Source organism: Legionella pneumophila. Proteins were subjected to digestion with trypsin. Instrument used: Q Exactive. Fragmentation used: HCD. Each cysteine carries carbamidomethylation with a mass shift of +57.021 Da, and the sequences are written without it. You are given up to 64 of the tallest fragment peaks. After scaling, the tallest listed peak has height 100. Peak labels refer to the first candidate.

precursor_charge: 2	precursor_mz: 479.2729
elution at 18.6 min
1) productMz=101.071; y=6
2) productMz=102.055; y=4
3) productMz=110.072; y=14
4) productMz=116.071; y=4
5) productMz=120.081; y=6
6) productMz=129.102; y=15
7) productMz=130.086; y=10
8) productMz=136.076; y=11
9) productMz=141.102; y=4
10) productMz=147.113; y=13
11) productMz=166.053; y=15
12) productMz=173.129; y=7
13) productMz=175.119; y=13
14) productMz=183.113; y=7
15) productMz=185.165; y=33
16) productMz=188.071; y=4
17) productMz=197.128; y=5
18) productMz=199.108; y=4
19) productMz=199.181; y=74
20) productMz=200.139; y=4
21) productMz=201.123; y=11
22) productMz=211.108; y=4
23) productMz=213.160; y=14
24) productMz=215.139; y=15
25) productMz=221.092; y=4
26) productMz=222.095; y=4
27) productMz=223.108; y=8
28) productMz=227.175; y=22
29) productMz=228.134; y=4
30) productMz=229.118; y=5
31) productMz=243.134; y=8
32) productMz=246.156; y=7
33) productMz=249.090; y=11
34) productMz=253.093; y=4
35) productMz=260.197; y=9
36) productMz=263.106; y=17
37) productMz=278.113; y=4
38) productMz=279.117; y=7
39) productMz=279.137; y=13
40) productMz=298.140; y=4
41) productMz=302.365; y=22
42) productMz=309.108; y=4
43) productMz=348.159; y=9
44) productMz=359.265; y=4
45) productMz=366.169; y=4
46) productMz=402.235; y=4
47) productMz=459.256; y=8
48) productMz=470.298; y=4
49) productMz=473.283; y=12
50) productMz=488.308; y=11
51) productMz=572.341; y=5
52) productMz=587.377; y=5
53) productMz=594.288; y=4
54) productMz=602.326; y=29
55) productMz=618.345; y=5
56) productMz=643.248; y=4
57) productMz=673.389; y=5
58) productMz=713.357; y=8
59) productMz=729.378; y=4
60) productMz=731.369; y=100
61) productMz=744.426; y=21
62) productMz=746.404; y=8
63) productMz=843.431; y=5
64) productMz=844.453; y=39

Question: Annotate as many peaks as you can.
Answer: 102.055 -> imm E; 175.119 -> y(1); 199.181 -> a(2); 200.139 -> NI-CO internal; 215.139 -> LE-CO internal; 227.175 -> b(2); 228.134 -> NI internal; 243.134 -> LE internal; 246.156 -> y(2); 473.283 -> y(4); 602.326 -> y(5); 713.357 -> y(6)-H2O; 731.369 -> y(6); 844.453 -> y(7)

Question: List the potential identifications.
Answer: ILEENIAR
Estimated probability: 99%

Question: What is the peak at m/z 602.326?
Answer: m/z: 602.326 | Ion: y(5) | Description: the last 5 residues (ENIAR), charge 1+

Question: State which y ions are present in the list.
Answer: y1, y2, y4, y5, y6 and y7.

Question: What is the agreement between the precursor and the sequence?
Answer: The calculated m/z comes out at 479.2718, for an error of +2.2 ppm.

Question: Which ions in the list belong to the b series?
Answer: b2.